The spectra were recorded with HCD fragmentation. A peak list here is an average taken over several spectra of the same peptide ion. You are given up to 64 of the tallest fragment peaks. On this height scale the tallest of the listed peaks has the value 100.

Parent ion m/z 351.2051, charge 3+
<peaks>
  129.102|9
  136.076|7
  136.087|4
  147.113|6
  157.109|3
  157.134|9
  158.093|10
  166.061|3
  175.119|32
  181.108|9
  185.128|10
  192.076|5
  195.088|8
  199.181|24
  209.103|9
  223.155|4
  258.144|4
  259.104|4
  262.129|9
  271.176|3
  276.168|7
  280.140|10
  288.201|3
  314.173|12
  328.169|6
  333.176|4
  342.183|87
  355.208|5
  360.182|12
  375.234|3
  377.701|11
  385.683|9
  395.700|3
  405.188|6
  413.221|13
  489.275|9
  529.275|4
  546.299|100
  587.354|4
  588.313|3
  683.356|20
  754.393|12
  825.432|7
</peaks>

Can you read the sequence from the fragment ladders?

Precursor: m/z 351.2051; charge: 3+; neutral mass: 1050.593 Da.

y series, C-terminal residue first, counted from water plus a proton (19.018):
y1 175.119: +156.101 = R
y2 288.201: +113.082 = L/I
y3 375.234: +87.033 = S
y4 489.275: +114.041 = N
y5 546.299: +57.024 = G
y6 683.356: +137.057 = H
y7 754.393: +71.037 = A
y8 825.432: +71.039 = A
Remaining mass between the last y ion and MH+: 226.17 = perhaps L/I + L/I

So far the sequence reads [226.17]AAHGNSLR, with masses in place of the unread parts. Mass does not tell L from I, so L stands for either.

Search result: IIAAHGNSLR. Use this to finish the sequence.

- II: calculated 226.168, observed 226.17
Peptide mass: 1050.593 Da (calculated).

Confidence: confident
Fragment matches: y1-H2O (157.11) | IA-CO internal (157.13) | y1-NH3 (158.09) | y1 (175.12) | AH-CO internal (181.11) | IA internal (185.13) | HG internal (195.09) | a2 (199.18) | AH internal (209.10) | GNS internal (259.10) | y2-NH3 (271.18) | AAH internal (280.14) | y2 (288.20) | y6-H2O 2+ (333.18) | y6 2+ (342.18) | y3 (375.23) | y7 2+ (377.70) | y8 2+ (413.22) | y4 (489.28) | y5-NH3 (529.28) | y5 (546.30) | y6 (683.36) | y7 (754.39) | y8 (825.43)